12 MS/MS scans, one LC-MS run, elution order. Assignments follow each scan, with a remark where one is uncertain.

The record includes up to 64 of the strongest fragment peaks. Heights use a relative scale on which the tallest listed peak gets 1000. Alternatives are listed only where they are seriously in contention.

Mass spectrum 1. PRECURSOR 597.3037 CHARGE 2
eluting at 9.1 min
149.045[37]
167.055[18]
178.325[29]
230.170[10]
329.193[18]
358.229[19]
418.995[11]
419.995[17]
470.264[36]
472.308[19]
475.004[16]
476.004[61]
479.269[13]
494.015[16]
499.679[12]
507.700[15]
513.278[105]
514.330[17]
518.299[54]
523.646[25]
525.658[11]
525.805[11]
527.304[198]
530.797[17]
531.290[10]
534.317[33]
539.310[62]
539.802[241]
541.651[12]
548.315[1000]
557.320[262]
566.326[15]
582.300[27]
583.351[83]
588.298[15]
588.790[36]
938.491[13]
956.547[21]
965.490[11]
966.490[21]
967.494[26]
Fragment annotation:
y3 329.193
y5 513.278
b1 358.229
b2 514.330
y6-H3PO4 582.300
b3-H3PO4 583.351
precursor-H3PO4 2+ 548.315
precursor-H2O 2+ 588.298
precursor-NH3 2+ 588.790
whole tag 230.170
Shortlist:
  [TMT6plex]-QRS[Phospho]PSGPR 0.50
  none of these 0.50

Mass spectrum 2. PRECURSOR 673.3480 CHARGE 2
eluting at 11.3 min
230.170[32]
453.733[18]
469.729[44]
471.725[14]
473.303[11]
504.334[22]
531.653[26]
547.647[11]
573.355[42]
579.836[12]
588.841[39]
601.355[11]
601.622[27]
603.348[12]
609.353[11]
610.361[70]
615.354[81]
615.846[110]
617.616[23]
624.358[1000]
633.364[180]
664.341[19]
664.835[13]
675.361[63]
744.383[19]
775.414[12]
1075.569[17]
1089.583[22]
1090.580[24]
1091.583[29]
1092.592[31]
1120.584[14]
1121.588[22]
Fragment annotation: none
Shortlist: no peptide assigned

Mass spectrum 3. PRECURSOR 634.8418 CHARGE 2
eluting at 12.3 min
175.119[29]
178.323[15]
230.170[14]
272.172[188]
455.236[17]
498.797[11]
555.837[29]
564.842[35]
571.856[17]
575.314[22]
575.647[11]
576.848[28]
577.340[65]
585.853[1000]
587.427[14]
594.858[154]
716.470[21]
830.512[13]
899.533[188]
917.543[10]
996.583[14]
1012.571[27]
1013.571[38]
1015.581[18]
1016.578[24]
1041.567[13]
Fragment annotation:
y1 175.119
y2 272.172
b1 587.427
b2 716.470
b4 830.512
y5-H3PO4 455.236
b5-H3PO4 899.533
b6-H3PO4 996.583
b6-H3PO4 2+ 498.797
precursor-H3PO4 2+ 585.853
whole tag 230.170
Shortlist:
  [TMT6plex]-K[TMT6plex]EGGS[Phospho]PR 0.85
  none of these 0.15
Calculated mass: 1267.6691 Da; Protein's organism: Mus musculus

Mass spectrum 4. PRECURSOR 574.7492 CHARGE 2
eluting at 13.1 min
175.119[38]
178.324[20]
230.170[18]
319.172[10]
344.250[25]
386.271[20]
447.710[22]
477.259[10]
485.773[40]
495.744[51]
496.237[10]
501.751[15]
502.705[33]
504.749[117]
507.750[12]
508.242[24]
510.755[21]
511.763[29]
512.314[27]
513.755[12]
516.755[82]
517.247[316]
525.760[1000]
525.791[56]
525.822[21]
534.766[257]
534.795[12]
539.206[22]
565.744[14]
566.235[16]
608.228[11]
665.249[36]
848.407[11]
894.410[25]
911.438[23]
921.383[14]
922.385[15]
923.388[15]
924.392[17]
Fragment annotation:
y1 175.119
y3 319.172
y5 539.206
b1 386.271
y6-H3PO4 608.228
y7-H3PO4 665.249
b3-H3PO4 512.314
precursor-H3PO4 2+ 525.760
precursor-H2O 2+ 565.744
precursor-NH3 2+ 566.235
whole tag 230.170
Shortlist:
  [TMT6plex]-RGS[Phospho]AC[Methylthio]GSR 0.80
  none of these 0.20

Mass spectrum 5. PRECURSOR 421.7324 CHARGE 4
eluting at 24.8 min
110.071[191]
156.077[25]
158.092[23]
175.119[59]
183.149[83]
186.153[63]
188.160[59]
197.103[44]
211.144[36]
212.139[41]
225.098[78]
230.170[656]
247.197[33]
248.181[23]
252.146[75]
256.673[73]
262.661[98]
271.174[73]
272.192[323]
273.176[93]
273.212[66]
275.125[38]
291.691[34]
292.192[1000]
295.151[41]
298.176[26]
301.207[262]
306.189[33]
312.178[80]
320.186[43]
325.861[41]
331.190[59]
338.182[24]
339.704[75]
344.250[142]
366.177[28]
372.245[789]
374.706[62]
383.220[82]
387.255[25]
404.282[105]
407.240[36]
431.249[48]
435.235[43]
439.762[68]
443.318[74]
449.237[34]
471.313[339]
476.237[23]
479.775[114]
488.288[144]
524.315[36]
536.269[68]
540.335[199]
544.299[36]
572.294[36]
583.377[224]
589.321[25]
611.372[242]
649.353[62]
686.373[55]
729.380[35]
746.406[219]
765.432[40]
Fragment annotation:
y1 175.119
y7 2+ 439.762
y8 2+ 488.288
y8 3+ 325.861
b1 301.207
b2 372.245
y1-NH3 158.092
y7-NH3 2+ 431.249
y8-NH3 2+ 479.775
b5-H3PO4 611.372
b7-H3PO4 765.432
b12-H2O 2+ 746.406
a1 273.212
a2 344.250
whole tag 230.170
Shortlist:
  [TMT6plex]-AAGS[Phospho]LPGTYILRR 0.40
  none of these 0.60

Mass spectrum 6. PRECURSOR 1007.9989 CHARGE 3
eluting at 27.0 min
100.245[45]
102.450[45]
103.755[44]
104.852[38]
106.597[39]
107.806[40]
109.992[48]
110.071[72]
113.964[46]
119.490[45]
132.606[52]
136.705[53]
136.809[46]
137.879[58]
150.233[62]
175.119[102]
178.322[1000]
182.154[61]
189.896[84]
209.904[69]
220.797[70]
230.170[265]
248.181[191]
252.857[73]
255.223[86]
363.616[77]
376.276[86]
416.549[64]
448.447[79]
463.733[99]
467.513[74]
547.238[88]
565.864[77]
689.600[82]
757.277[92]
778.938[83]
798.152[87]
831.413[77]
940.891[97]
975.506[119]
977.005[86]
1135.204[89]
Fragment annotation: none
Shortlist: no peptide assigned

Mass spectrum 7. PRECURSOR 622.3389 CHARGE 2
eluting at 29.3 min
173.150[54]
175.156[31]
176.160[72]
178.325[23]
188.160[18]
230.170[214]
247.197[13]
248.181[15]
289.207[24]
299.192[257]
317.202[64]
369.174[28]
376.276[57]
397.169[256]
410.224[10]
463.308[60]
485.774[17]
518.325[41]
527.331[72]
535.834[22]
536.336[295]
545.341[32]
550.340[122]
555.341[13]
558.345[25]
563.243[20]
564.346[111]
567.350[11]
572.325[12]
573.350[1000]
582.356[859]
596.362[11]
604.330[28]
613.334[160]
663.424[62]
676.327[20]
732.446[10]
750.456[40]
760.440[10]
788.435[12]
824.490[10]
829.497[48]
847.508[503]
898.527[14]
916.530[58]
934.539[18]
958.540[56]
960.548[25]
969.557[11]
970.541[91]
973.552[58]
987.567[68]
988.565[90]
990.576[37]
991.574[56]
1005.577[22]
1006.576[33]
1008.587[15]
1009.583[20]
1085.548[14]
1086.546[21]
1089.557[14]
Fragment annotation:
y1 376.276
y2 463.308
y3 550.340
y4 663.424
y5 750.456
y6 847.508
b1 397.169
y5-H2O 732.446
y6-H2O 829.497
b3-H2O 563.243
b4-H3PO4 596.362
b4-H2O 676.327
a1 369.174
precursor-H3PO4 2+ 573.350
precursor-H2O 2+ 613.334
whole tag 230.170
Shortlist:
  [TMT6plex]-S[Phospho]PSLSSK[TMT6plex] 0.95
Calculated mass: 1242.6627 Da

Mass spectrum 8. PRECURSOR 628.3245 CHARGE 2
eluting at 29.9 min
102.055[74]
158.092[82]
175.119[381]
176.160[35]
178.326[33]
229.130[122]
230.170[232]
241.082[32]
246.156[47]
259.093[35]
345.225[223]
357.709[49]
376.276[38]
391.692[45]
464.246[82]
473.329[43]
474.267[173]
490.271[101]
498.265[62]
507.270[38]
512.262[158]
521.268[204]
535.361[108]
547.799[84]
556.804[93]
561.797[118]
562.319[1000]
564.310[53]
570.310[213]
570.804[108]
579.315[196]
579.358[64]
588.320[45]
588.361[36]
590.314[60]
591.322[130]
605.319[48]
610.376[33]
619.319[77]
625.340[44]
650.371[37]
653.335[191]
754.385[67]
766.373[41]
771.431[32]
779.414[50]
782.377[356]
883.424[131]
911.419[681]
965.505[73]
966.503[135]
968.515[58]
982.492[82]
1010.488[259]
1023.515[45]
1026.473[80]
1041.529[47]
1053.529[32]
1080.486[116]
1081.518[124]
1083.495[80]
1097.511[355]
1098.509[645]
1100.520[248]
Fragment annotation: none
Shortlist: unknown

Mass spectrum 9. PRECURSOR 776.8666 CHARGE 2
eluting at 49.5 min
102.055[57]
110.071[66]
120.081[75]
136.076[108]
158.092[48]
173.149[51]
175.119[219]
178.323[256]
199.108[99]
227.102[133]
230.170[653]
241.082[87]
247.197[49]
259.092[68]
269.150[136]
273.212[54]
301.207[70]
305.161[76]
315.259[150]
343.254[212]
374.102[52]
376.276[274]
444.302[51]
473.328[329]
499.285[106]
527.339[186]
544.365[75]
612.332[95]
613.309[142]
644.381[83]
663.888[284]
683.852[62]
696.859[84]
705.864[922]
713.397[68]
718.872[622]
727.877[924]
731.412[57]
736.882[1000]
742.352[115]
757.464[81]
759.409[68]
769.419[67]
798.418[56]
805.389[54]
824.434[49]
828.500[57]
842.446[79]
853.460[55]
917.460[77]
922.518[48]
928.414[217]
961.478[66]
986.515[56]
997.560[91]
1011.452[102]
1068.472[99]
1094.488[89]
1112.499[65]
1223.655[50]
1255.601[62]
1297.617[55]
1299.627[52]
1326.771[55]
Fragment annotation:
y1 175.119
y4 613.309
y5 742.352
y7 928.414
b1 343.254
b2 444.302
y1-NH3 158.092
y2-NH3 305.161
y8-H3PO4 1011.452
y9-H3PO4 1112.499
b3-H3PO4 527.339
b5-H3PO4 713.397
b6-H3PO4 842.446
a1 315.259
precursor-H3PO4 2+ 727.877
immonium E 102.055
immonium F 120.081
immonium Y 136.076
whole tag 230.170
Shortlist:
  [TMT6plex]-LTT[Phospho]GEEYQFR 0.90
Calculated mass: 1551.7173 Da; Protein's organism: Mus musculus

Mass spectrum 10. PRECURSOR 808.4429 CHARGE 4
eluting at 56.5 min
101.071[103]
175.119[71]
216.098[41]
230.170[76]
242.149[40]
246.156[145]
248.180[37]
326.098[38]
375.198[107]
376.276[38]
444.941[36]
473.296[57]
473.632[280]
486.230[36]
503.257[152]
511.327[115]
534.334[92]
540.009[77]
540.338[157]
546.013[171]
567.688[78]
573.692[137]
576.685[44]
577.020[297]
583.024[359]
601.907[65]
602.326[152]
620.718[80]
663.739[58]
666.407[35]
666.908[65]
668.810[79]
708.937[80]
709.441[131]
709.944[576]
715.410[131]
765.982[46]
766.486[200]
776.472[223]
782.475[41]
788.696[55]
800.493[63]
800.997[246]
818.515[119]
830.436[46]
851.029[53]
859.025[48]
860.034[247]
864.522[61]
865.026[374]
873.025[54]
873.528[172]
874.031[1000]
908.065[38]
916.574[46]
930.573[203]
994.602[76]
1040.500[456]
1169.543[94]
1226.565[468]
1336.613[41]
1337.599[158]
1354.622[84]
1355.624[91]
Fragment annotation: none
Shortlist: unknown

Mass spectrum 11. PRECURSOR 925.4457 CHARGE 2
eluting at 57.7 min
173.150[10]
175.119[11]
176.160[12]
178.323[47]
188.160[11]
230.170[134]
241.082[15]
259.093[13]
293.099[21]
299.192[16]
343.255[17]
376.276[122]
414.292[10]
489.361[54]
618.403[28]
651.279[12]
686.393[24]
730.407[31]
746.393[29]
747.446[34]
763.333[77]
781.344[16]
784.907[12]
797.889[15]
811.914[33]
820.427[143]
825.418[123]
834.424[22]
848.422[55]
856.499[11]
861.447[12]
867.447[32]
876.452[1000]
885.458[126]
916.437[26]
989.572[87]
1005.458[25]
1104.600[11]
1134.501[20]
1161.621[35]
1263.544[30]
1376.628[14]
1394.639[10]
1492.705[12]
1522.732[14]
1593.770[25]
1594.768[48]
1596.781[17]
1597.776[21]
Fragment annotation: none
Shortlist: unknown

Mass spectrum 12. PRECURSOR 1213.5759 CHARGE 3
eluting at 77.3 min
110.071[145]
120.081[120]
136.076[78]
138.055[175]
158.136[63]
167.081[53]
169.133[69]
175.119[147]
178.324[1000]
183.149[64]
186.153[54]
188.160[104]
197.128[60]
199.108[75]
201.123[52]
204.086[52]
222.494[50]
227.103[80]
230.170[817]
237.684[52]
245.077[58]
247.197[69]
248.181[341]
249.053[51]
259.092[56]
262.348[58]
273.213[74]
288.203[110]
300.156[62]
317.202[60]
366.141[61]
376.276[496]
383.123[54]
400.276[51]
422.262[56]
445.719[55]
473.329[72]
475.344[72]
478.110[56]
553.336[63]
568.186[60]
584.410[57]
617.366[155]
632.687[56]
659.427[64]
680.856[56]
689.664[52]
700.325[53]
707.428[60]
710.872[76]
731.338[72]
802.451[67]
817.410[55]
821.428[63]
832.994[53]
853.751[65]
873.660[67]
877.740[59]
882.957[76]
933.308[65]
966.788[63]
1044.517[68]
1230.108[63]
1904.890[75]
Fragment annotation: none
Shortlist: unknown

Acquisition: Sample origin: Mus musculus. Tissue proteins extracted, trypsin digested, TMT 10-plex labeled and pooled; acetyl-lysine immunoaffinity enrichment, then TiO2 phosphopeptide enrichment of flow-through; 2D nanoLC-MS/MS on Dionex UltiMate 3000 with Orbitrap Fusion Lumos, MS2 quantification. The sample: strain: C57BL/6J; material: quadriceps muscle; extract: TiO2 phosphopeptide enrichment (acetyl-lysine flow-through); sex: male; mixed groups: young, aged, aged + Corylin, pooled reference. Protease: trypsin. Spectra from Orbitrap Fusion Lumos.